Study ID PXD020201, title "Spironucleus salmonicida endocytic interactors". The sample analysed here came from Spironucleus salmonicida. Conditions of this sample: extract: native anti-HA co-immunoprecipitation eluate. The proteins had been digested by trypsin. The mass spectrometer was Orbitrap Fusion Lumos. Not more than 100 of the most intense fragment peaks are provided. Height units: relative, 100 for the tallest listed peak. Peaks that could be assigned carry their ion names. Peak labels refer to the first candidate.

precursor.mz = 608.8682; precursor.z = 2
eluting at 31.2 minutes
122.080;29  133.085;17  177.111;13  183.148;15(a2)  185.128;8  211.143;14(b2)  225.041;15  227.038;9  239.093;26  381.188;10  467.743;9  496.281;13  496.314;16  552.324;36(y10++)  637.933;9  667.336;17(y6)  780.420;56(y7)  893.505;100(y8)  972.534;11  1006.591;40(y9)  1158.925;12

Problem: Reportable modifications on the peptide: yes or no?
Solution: No reportable modification.

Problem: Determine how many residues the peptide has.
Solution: It contains 11 residues.

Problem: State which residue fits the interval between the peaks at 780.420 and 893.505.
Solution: A gap of 113.085 fits leucine or isoleucine (L/I), residue mass 113.084.

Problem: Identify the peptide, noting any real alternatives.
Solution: IPILINTGFTK
Confidence: 99%
Alternatives: none

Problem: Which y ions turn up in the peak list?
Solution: y6, y7, y8, y9 and y10.

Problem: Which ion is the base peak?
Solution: Peak at m/z 893.505, assigned y8: the last 8 residues (LINTGFTK), charge 1+.

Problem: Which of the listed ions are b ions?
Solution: b2.

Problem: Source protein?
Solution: Dynein heavy chain (SS50377_24561, A0A9P8LV32), residues 365 to 375 (not unique: other genes encoding it, 12).